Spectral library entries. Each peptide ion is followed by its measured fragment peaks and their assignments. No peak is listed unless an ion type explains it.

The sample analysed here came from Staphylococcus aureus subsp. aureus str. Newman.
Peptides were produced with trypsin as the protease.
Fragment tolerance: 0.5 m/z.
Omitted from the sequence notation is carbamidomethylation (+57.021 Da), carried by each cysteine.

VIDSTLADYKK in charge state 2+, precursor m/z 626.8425
1040.54,100 = y9
617.66,86 = precursor-H2O^2+
520.85,41 = y9^2+
925.57,33 = y8
577.31,33 = y10^2+
737.52,30 = y6
438.29,28 = y3
568.30,25 = y10-H2O^2+
838.60,19 = y7
553.21,16 = y4
185.10,14 = a2
815.46,14 = b8
328.23,11 = b3
498.33,11 = b5-H2O
1041.41,10 = y9 13C
213.10,9 = b2
511.84,8 = y9-H2O^2+
516.28,8 = b5
463.32,7 = y8^2+
719.53,7 = y6-H2O
700.56,7 = b7
1106.62,7 = b10
1153.70,5 = y10
Conf.: very strong

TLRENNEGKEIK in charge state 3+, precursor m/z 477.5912
586.43,100 = b10^2+
577.50,38 = b10-H2O^2+
260.12,26 = y2
574.40,20 = y5
609.04,15 = y10^2+
634.24,11 = b11-H2O^2+ or b11-NH3^2+
642.77,9 = b11^2+
287.75,9 = y5^2+
521.92,8 = b9^2+ or y9-H2O^2+
728.47,7 = b6
444.14,7 = y11^3+
187.07,6 = a2
857.47,6 = b7
389.35,5 = y3
858.47,4 = b7 13C
147.05,4 = y1
703.55,4 = y6
897.53,2 = b8-NH3
840.51,2 = b7-NH3
729.41,1 = b6 13C
Conf.: very strong